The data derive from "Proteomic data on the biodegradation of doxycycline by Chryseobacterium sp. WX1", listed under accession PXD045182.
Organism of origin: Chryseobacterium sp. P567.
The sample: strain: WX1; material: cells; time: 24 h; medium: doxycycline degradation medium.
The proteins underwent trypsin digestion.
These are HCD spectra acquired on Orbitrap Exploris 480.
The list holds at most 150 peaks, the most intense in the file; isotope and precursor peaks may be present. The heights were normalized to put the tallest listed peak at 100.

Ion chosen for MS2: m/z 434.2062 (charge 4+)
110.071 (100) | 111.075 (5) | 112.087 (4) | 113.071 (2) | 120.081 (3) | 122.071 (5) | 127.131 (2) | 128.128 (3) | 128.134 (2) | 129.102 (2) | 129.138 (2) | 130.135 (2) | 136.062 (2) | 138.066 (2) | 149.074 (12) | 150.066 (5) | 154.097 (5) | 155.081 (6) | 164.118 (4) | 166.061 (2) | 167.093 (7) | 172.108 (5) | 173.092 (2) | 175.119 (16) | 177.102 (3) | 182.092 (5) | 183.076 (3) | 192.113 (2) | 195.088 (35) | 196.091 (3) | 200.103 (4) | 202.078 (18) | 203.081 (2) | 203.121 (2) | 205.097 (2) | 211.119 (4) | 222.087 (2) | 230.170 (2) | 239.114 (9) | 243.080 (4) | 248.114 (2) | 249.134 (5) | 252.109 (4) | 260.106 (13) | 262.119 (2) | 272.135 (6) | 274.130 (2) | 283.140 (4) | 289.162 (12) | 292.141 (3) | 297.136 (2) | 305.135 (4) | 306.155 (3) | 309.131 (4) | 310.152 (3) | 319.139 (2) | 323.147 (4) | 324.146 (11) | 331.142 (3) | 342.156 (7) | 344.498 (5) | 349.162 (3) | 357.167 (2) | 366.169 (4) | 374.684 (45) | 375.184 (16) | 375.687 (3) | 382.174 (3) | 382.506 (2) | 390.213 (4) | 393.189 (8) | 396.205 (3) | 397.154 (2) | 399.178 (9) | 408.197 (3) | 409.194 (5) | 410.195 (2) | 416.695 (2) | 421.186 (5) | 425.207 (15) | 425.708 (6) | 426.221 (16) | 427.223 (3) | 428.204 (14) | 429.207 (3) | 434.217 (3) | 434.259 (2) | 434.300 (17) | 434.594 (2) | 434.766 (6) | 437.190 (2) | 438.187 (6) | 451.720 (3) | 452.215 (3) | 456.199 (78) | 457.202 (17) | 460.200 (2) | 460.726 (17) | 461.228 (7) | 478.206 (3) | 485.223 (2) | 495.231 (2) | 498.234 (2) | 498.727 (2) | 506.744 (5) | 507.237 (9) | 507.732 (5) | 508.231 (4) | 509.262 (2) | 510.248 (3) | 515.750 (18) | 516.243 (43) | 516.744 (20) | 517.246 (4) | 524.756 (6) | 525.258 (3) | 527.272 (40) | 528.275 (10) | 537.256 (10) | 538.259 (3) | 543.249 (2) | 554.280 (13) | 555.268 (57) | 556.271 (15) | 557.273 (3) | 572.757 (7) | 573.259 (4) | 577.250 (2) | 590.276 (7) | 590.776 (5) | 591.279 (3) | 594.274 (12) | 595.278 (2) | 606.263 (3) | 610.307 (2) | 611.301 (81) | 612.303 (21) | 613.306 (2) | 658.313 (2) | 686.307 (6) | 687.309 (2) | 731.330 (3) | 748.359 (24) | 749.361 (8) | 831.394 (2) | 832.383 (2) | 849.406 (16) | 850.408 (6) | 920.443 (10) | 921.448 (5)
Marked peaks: 175.119 = y1 | 289.162 = y2 | 426.221 = y3 | 554.280 = y4 | 611.301 = y5 | 306.155 = y5++ | 748.359 = y6 | 374.684 = y6++ | 849.406 = y7 | 425.207 = y7++ | 920.443 = y8 | 460.726 = y8++ | 524.756 = y9++ | 590.276 = y10++ | 195.088 = b2 | 342.156 = b3 | 399.178 = b4 | 456.199 = b5 | 555.268 = b6 | 686.307 = b7 | 272.135 = y2-NH3 | 409.194 = y3-NH3 | 594.274 = y5-NH3 | 731.330 = y6-NH3 | 366.169 = y6-NH3++ | 831.394 = y7-H2O | 832.383 = y7-NH3 | 416.695 = y7-NH3++ | 451.720 = y8-H2O++ | 452.215 = y8-NH3++ | 515.750 = y9-H2O++ | 516.243 = y9-NH3++ | 324.146 = b3-H2O | 438.187 = b5-H2O | 537.256 = b6-H2O | 167.093 = a2 | 428.204 = a5 | 527.272 = a6 | 658.313 = a7 | 155.081 = internal AT-H2O | 172.108 = internal QA-CO | 173.092 = internal AT | 177.102 = internal GF-CO | 200.103 = internal QA | 205.097 = internal GF | 211.119 = internal TH-CO | 239.114 = internal TH | 252.109 = internal HN | 260.106 = internal MQ | 262.119 = internal GFG | 292.141 = internal ATH-H2O | 310.152 = internal ATH | 319.139 = internal GFGG | 323.147 = internal HGQ | 331.142 = internal MQA | 437.190 = internal GQHN | 110.071 = H immonium | 112.087 = R-NH3 immonium | 120.081 = F immonium | 127.131 = reporter | 128.128 = reporter | 128.134 = reporter | 129.138 = reporter | 130.135 = reporter | 111.075 = H immonium isotope | 196.091 = b2 isotope | 375.184 = y6++ isotope | 375.687 = y6++ 2nd isotope | 410.195 = y3-NH3 isotope | 425.708 = y7++ isotope | 427.223 = y3 isotope | 429.207 = a5 isotope | 457.202 = b5 isotope | 461.228 = y8++ isotope | 516.744 = y9-NH3++ isotope | 517.246 = y9-NH3++ 2nd isotope | 525.258 = y9++ isotope | 528.275 = a6 isotope | 538.259 = b6-H2O isotope | 556.271 = b6 isotope | 557.273 = b6 2nd isotope | 590.776 = y10++ isotope | 591.279 = y10++ 2nd isotope | 595.278 = y5-NH3 isotope | 612.303 = y5 isotope | 613.306 = y5 2nd isotope | 687.309 = b7 isotope | 749.361 = y6 isotope | 850.408 = y7 isotope | 921.448 = y8 isotope
Best candidate: HGFGGVMQATHGQHNR (0.99)
PTMs: none | Molecular formula: C72H108N28O21S | Calculated mass: 1732.7965 Da | Precursor error: -0.4 ppm | Backbone bonds with an ion: 14 of 15 | Neutral mass: 1732.796 Da